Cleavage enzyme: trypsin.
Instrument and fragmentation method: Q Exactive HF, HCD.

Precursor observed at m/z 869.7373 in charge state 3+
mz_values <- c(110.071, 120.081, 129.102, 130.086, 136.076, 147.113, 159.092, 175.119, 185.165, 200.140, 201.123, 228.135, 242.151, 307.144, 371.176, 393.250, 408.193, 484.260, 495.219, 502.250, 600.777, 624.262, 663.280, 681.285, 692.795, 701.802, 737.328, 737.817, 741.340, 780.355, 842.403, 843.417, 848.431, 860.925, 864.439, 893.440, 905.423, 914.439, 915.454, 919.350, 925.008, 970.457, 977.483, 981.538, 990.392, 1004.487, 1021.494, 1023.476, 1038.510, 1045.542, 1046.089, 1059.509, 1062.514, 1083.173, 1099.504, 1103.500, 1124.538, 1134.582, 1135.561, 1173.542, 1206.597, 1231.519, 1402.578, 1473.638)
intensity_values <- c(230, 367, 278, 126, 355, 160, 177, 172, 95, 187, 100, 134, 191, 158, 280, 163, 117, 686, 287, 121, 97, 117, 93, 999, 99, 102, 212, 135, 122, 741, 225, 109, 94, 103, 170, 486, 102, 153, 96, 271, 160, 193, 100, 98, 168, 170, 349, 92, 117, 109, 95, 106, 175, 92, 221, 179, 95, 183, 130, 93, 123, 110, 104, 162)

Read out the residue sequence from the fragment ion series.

The precursor sits at m/z 869.7373 with charge 3+, so the neutral mass is 2606.190 Da.

Here is the y series, read from the C-terminus and starting from water plus a proton (19.018):
y1 147.113: +128.095 = K
y2 307.144: +160.031 = C(+57.02)
y3 408.193: +101.049 = T
y4 495.219: +87.026 = S
y5 624.262: +129.043 = E
y6 681.285: +57.023 = G
y7 780.355: +99.070 = V
y8 893.440: +113.085 = L/I
y9 1021.494: +128.054 = Q
y10 1134.582: +113.088 = L/I
From the final y ion to the whole peptide (MH+): 1472.62 = an open gap

b series, reading in from the N-terminus, initial value a proton (1.007):
b ion 371.176: +370.169 = an open gap
b ion 484.260: +113.084 = L/I
b ion 741.340: +257.080 = maybe C(+57.02) + P; order not shown
b ion 842.403: +101.063 = T
b ion 970.457: +128.054 = Q
b ion 1099.504: +129.047 = E
b ion 1473.638: +374.134 = an open gap

These steps get as far as <gap 370.169>L<gap 257.080>TQE<gap 374.134>LQLVGESTC[+57.0215]K, leaving the gaps open. Read L as L or I.

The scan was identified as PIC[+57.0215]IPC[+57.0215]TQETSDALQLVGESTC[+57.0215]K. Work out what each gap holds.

- PIC[+57.0215]: calculated 370.167, observed 370.169
- PC[+57.0215]: calculated 257.083, observed 257.080
- TSDA: calculated 374.144, observed 374.134
Calculated mass 2606.203 Da; observed 2606.190 Da.

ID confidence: 99%
Interpreted peaks:
- 129.102: y(1)-H2O+
- 130.086: y(1)-NH3+
- 147.113: y(1)+
- 242.151: internal LQ
- 307.144: y(2)+
- 371.176: b(3)+
- 408.193: y(3)+
- 484.260: b(4)+
- 495.219: y(4)+
- 502.250: y(9)-H2O++
- 624.262: y(5)+
- 663.280: y(6)-H2O+
- 681.285: y(6)+
- 741.340: b(6)+
- 780.355: y(7)+
- 842.403: b(7)+
- 893.440: y(8)+
- 970.457: b(8)+
- 1004.487: y(9)-NH3+
- 1021.494: y(9)+
- 1099.504: b(9)+
- 1134.582: y(10)+
- 1402.578: b(12)+
- 1473.638: b(13)+